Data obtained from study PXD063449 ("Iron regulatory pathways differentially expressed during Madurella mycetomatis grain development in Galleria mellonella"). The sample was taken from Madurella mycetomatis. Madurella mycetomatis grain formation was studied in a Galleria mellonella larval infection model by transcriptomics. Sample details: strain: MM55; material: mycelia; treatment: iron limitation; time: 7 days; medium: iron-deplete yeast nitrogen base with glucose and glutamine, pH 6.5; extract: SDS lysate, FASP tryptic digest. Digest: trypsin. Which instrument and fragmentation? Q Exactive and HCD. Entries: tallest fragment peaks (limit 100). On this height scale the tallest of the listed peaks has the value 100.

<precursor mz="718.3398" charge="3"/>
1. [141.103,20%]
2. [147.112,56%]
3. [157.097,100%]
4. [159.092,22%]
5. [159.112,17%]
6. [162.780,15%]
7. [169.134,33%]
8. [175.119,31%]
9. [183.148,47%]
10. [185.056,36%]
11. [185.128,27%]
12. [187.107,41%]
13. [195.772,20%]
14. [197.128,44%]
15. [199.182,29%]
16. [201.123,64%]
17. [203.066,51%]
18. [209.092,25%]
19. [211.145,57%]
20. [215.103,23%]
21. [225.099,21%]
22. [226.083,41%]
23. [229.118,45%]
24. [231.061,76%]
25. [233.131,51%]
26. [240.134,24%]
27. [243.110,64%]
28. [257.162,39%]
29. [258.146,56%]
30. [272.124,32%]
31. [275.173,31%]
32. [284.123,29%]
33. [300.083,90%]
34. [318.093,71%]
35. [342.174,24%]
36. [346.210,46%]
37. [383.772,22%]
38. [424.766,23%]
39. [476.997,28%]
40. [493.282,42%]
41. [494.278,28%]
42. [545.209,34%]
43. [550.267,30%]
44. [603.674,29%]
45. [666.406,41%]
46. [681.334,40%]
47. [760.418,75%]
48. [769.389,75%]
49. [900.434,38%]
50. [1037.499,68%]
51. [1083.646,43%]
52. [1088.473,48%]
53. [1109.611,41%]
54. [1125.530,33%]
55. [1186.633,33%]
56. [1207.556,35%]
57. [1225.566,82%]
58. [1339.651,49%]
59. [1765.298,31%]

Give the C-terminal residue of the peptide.
K = lysine.

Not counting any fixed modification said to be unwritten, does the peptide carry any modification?
None to report.

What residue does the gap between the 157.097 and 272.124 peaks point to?
The observed gap, 115.027, agrees with the residue mass of aspartate (D), 115.027.

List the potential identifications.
{"GVDDSVNQLTSHMFEFAQK": "99%"}

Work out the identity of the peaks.
147.11: y1; 157.10: b2; 257.16: y2-H2O; 258.15: y2-NH3; 272.12: b3; 275.17: y2; 300.08: DDS-H2O internal; 318.09: DDS internal; 346.21: y3; 493.28: y4; 769.39: y6; 900.43: y7; 1037.50: y8; 1207.56: y10-H2O; 1225.57: y10

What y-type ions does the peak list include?
y1, y2, y3, y4, y6, y7, y8 and y10.